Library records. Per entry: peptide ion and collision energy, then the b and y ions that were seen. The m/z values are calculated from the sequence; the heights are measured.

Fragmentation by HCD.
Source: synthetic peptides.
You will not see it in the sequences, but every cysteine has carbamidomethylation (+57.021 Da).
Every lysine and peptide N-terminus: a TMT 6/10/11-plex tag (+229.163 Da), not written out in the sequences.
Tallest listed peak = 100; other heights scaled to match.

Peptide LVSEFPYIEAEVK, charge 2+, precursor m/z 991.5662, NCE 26
805.466, 100% = b5; 658.397, 67% = b4; 442.323, 60% = b2; 1177.667, 60% = y8; 343.254, 53% = b1; 376.276, 53% = y1; 1178.666, 40% = b8; 475.344, 33% = y2;
675.424, 27% = y4; 804.466, 27% = y5; 529.355, 20% = b3; 1324.735, 20% = y9; 604.387, 13% = y3; 1540.810, 13% = y11; 1639.878, 13% = y12; 917.551, 7% = y6;
1065.582, 7% = b7; 1307.708, 7% = b9; 1507.788, 7% = b11

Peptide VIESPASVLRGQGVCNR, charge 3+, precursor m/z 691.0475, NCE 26
790.362, 100% = y7; 871.952, 100% = y16 2+; 658.397, 97% = b4; 329.239, 91% = b1; 175.119, 66% = y1; 571.365, 65% = b3; 750.889, 59% = y14 2+; 913.519, 53% = b7;
949.012, 44% = b16 2+; 815.410, 41% = y15 2+; 641.390, 39% = b10 2+; 442.323, 38% = b2; 762.441, 35% = b13 2+; 811.975, 35% = b14 2+; 707.373, 29% = y13 2+; 826.487, 29% = b6;
605.282, 27% = y5; 1012.588, 20% = b8; 891.990, 17% = b15 2+; 733.341, 16% = y6; 449.193, 15% = y3; 289.162, 12% = y2; 733.930, 9% = b12 2+; 1125.672, 8% = b9;
548.261, 6% = y4; 579.812, 6% = y10 2+; 669.901, 6% = b11 2+; 623.328, 5% = y11 2+; 473.735, 4% = y8 2+; 658.846, 4% = y12 2+

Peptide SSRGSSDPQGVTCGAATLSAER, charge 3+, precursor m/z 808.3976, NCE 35
453.728, 100% = b7 2+; 1517.738, 21% = y15; 906.448, 12% = b7; 1136.536, 12% = y11; 594.794, 10% = b10 2+; 875.458, 9% = y9; 1035.489, 8% = y10; 644.328, 6% = b11 2+;
175.119, 5% = y1; 566.283, 5% = b9 2+; 747.400, 5% = y7; 1292.626, 5% = y13; 676.362, 3% = y6; 694.852, 3% = b12 2+; 803.378, 3% = b14 2+; 818.437, 3% = y8;
838.897, 3% = b15 2+; 462.231, 2% = y4; 575.315, 2% = y5; 874.415, 2% = b16 2+; 924.939, 2% = b17 2+; 1188.581, 2% = b10; 1235.605, 2% = y12; 396.214, 1% = b6 2+;
502.254, 1% = b8 2+; 1125.037, 1% = b21 2+; 1287.649, 1% = b11

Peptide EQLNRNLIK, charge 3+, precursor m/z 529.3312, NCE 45
376.276, 100% = y1; 487.271, 85% = b2; 489.360, 54% = y2; 359.213, 49% = b1; 600.355, 31% = b3; 714.398, 26% = b4; 602.444, 18% = y3; 435.753, 17% = b5 2+;
492.775, 17% = b6 2+; 549.317, 10% = b7 2+; 614.390, 8% = y8 2+; 436.798, 3% = y5 2+; 984.542, 2% = b6; 1097.626, 1% = b7; 1210.711, 1% = b8

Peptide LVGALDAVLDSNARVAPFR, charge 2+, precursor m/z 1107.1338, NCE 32
798.492, 100% = b6; 1017.559, 84% = y9; 708.391, 73% = y13 2+; 1196.709, 71% = b10; 343.254, 50% = b1; 1415.775, 38% = y13; 442.323, 37% = b2; 570.381, 27% = b4;
869.529, 23% = b7; 968.598, 23% = b8; 175.119, 18% = y1; 499.344, 18% = b3; 509.283, 17% = y9 2+; 683.465, 17% = b5; 419.240, 12% = y3; 1020.078, 12% = b18 2+;
1397.784, 12% = b12; 589.346, 11% = y5; 1081.682, 11% = b9; 490.277, 10% = y4; 898.017, 7% = b16 2+; 936.010, 7% = y18 2+; 765.905, 5% = y14 2+; 886.476, 5% = y17 2+;
1132.586, 5% = y10; 812.965, 4% = b14 2+; 816.484, 4% = y7; 857.965, 4% = y16 2+; 1245.670, 4% = y11; 1530.802, 4% = y14; 1714.923, 4% = y16; 1771.945, 4% = y17;
745.447, 3% = y6; 930.527, 3% = y8; 1344.738, 3% = y12; 1624.922, 3% = b14; 1795.027, 3% = b16; 1871.013, 3% = y18; 672.873, 2% = y12 2+; 822.447, 2% = y15 2+;
1283.741, 2% = b11; 1468.821, 2% = b13; 1723.990, 2% = b15; 623.339, 1% = y11 2+

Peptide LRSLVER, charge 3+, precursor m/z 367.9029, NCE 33
175.119, 100% = y1; 403.230, 97% = y3; 464.295, 52% = b6 2+; 304.162, 48% = y2; 250.181, 47% = b2 2+; 399.774, 38% = b5 2+; 603.346, 26% = y5; 350.239, 25% = b4 2+;
516.314, 23% = y4; 343.254, 22% = b1; 293.697, 18% = b3 2+; 380.227, 9% = y6 2+; 202.119, 5% = y3 2+; 699.471, 3% = b4; 258.661, 1% = y4 2+

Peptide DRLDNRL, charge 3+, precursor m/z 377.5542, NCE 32
365.208, 100% = b4 2+; 402.246, 67% = y3; 517.273, 40% = y4; 251.153, 31% = b2 2+; 345.197, 24% = b1; 422.230, 18% = b5 2+; 393.733, 16% = y6 2+; 630.357, 9% = y5;
132.102, 4% = y1; 288.203, 4% = y2; 307.695, 4% = b3 2+

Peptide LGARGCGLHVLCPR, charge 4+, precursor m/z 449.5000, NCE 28
507.789, 100% = b8 2+; 576.319, 86% = b9 2+; 545.286, 81% = y4; 384.548, 64% = b9 3+; 432.202, 33% = y3; 644.355, 31% = y5; 451.247, 19% = b7 2+; 391.211, 14% = y6 2+;
417.571, 13% = b10 3+; 272.172, 9% = y2; 175.119, 5% = y1; 625.853, 5% = b10 2+; 322.681, 4% = y5 2+; 455.266, 4% = b11 3+; 584.789, 3% = y10 2+; 273.147, 2% = y4 2+;
400.276, 2% = b2; 508.609, 2% = b12 3+; 781.414, 2% = y6; 314.211, 1% = b4 2+; 343.254, 1% = b1; 471.313, 1% = b3; 476.263, 1% = y8 2+; 682.395, 1% = b11 2+;
1014.572, 1% = b8

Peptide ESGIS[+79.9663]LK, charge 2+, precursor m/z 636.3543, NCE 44
376.276, 100% = y1; 359.213, 67% = b1; 503.266, 52% = b3; 489.360, 34% = y2; 446.245, 29% = b2; 616.350, 24% = b4

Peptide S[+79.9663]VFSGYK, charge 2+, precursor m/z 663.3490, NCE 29
397.169, 100% = b1; 376.276, 71% = y1; 596.361, 62% = y3; 683.393, 55% = y4; 830.461, 47% = y5; 929.529, 35% = y6; 643.305, 25% = b3; 539.339, 20% = y2;
496.237, 8% = b2; 950.422, 5% = b6; 730.337, 3% = b4; 787.359, 2% = b5

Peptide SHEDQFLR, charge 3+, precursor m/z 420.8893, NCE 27
349.669, 100% = b4 2+; 454.261, 88% = b2; 678.357, 56% = y5; 435.271, 52% = y3; 563.330, 52% = y4; 227.634, 46% = b2 2+; 292.156, 44% = b3 2+; 413.698, 40% = b5 2+;
175.119, 28% = y1; 288.203, 28% = y2; 807.400, 24% = y6; 698.331, 14% = b4; 317.202, 12% = b1; 487.232, 10% = b6 2+; 583.304, 6% = b3; 472.733, 4% = y7 2+;
404.203, 2% = y6 2+; 826.389, 2% = b5

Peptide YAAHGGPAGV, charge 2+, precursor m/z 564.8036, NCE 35
393.708, 100% = b6 2+; 535.308, 29% = b3; 365.198, 22% = b5 2+; 477.753, 22% = b8 2+; 442.235, 19% = b7 2+; 464.271, 18% = b2; 786.410, 14% = b6; 343.198, 13% = y4;
672.367, 13% = b4; 506.264, 12% = b9 2+; 729.388, 9% = b5; 393.234, 4% = b1; 400.219, 4% = y5; 246.145, 2% = y3; 457.241, 2% = y6; 594.299, 2% = y7;
175.108, 1% = y2

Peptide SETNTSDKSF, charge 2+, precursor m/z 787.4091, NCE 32
964.442, 100% = b7; 610.376, 90% = y3; 661.354, 41% = b8 2+; 704.870, 35% = b9 2+; 1128.573, 28% = y8; 446.245, 25% = b2; 1257.616, 16% = y9; 812.435, 15% = y5;
1027.526, 14% = y7; 317.202, 13% = b1; 547.292, 13% = b3; 913.483, 13% = y6; 762.383, 11% = b5; 725.403, 8% = y4; 849.415, 8% = b6